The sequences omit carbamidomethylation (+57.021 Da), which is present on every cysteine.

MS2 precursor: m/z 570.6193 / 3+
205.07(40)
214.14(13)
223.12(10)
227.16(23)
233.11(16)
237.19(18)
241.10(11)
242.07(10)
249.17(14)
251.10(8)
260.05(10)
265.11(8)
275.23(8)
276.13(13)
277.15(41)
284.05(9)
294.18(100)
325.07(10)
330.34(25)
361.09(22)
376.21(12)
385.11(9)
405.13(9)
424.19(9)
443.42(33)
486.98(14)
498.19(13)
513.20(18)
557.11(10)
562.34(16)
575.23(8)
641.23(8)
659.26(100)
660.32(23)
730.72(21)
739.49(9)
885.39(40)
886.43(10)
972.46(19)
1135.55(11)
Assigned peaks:
205.07: a2
233.11: b2
275.23: y2
325.07: y9^3
330.34: y6^2
361.09: b3
376.21: y3
443.42: y8^2
486.98: y9^2
562.34: y5
575.23: b5
641.23: y6-18
659.26: y6
660.32: y6 isotope
739.49: y13^2
885.39: y8
886.43: y8 isotope
972.46: y9
1135.55: y10
Top candidate: TMQLTYSPEPGETKK, probability 0.50 or TMQITYSPEPGETKK, probability 0.50
I/L variants: identical fragment masses.
Precursor neutral mass: 1708.836 Da

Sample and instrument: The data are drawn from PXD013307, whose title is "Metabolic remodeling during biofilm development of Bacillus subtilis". Biological source: Bacillus subtilis subsp. subtilis NCIB 3610 = ATCC 6051 = DSM 10. Sample details: strain: NCIB 3610; material: pellicle biofilm cells; time: 32 h. Protease for the digest: trypsin. Fragmentation = HCD. The fragment scans are low resolution (about ±0.5 m/z).